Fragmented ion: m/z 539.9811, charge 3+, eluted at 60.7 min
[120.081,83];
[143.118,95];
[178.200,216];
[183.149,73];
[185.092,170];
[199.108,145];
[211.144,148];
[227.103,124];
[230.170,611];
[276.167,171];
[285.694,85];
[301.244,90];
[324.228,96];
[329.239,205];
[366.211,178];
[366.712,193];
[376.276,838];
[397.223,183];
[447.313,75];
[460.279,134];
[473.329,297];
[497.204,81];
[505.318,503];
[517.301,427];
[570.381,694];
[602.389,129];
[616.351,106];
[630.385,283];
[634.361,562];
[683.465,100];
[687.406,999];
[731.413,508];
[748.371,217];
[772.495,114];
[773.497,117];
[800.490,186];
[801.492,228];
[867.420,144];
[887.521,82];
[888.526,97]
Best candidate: (+229.16)-VMGLGLSPEEK(+229.16)
Posterior probability: 99%
Other candidates: nothing close
Share of listed intensity explained: 65%
Bonds covered: 10 of 10
Protein: Apoptosis-inducing factor 1, mitochondrial (Aifm1, Q9Z0X1)
Species: Mus musculus
Annotation: internal SP = 185.092 | internal PE-CO = 199.108 | internal PE = 227.103 | tag ion = 230.170 | a1 = 301.244 | b1 = 329.239 | y4^2 = 366.211 | y1 = 376.276 | b2 = 460.279 | y2 = 505.318 | b3 = 517.301 | a4 = 602.389 | y3-H2O = 616.351 | b4 = 630.385 | y3 = 634.361 | b5 = 687.406 | y4 = 731.413 | a6 = 772.495 | b6 = 800.490 | b7 = 887.521

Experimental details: The biological material was derived from Mus musculus. The sample: run type: fraction series; material: liver; genotype: Hlcs floxed; time: 24 h fasted; tmt mix: eGFP-injected control and iCre-injected Hlcs liver knockout; fraction: 10. Protease: trypsin. Instrument: Orbitrap Fusion Lumos, HCD.